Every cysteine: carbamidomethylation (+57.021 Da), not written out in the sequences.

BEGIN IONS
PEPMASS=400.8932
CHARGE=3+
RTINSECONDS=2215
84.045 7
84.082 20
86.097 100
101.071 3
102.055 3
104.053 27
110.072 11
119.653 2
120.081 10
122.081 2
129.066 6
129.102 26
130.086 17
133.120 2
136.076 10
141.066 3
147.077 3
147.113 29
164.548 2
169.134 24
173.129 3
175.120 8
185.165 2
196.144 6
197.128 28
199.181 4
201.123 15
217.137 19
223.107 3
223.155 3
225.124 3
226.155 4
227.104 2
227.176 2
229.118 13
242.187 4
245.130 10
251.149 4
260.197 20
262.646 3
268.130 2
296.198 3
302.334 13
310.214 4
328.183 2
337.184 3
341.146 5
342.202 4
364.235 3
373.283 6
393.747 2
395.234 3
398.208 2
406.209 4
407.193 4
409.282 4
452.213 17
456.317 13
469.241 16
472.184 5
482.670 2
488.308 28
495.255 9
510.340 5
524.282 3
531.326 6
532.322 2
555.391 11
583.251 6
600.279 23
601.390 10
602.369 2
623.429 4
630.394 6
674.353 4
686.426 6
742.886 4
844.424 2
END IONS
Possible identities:
1) KPENMLDLIK: 0.99
Molecular formula: C53H93N13O16S | Monoisotopic mass: 1199.6584 Da | Error: -0.5 ppm | Backbone bonds with an ion: 7 of 9 | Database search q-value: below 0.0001 | Protein match: Axoneme central apparatus protein (QR46_0769, A0A132NYU0) | Position in protein: 493-502 | Species: Giardia duodenalis | Order taken from the database: K1-P2, E3-N4
Assignments:
84.045  imm E-H2O
84.082  imm K-NH3
86.097  imm L/I
102.055  imm E
104.053  imm M
129.102  y1-H2O
130.086  y1-NH3
147.113  y1
199.181  internal LI-CO
201.123  internal LD-CO
217.137  internal ML-CO
226.155  b2
227.104  internal PE
227.176  internal LI
229.118  internal LD
242.187  y2-H2O
245.130  internal ML
260.197  y2
337.184  b3-H2O
341.146  internal PEN
342.202  internal LDL
373.283  y3
452.213  b4-NH3
469.241  b4
472.184  internal PENM
488.308  y4
583.251  b5-NH3
600.279  b5
601.390  y5

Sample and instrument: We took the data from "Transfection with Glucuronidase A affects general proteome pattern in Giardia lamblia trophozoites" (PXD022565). Sample species: Giardia duodenalis assemblage B. The study tests how stable transfection with a plasmid expressing a foreign gene (E. coli glucuronidase A, GusA, with a puromycin resistance marker) changes the whole proteome of Giardia lamblia WBC6 trophozoites. Untransfected and GusA-transfected trophozoites were compared by label-free shotgun proteomics with three biological replicates each and three repeat injections. Trophozoite pellets lysed in 8 M urea, reduced, alkylated, acetone precipitated, trypsin digested; 500 ng injected in triplicate on EASY-nLC 1000 C18 60 min gradient, Q Exactive HF, top-15 data-dependent acquisition. Protein cleavage by trypsin. Instrument: Q Exactive HF, HCD.